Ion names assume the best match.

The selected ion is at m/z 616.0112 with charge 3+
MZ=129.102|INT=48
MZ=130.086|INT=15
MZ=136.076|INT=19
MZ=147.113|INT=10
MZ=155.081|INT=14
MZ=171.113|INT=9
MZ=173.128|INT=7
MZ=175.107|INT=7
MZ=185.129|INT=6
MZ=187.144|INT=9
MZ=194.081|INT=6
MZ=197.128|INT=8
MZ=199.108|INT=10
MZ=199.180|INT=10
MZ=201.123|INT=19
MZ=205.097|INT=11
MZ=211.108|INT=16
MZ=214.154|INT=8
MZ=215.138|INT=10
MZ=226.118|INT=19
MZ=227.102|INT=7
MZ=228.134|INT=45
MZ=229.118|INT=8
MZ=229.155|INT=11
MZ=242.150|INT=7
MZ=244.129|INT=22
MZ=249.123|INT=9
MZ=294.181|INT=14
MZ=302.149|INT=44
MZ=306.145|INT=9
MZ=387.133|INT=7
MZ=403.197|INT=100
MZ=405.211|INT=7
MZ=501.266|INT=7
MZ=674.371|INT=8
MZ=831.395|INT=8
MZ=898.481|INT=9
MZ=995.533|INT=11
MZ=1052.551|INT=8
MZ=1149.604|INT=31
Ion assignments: 129.102 y1-H2O+ | 228.134 b2+ | 1149.604 y11+ | 226.118 int PAG | 211.108 b2-NH3+ | 130.086 y1-NH3+ | 294.181 y2+ | 995.533 y9+ | 147.113 y1+ | 898.481 y8+ | 1052.551 y10+ | 405.211 y3-H2O+
Putative IDs:
1) VQILDKPGPPAGHIEFK | 0.90
Modified residues: none | Calculated mass: 1845.0149 Da | Precursor mass error: -1.7 ppm | Explained intensity: 37% | Bonds covered: 7 of 16 | Residues the ladder does not order: V1-Q2, I3-K6, P10-E15

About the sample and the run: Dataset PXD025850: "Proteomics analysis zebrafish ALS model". The sample derives from Danio rerio. Sample details: material: whole larvae; time: 6 days post fertilization. Proteins were cut into peptides with trypsin. What were the spectra measured on? Q Exactive.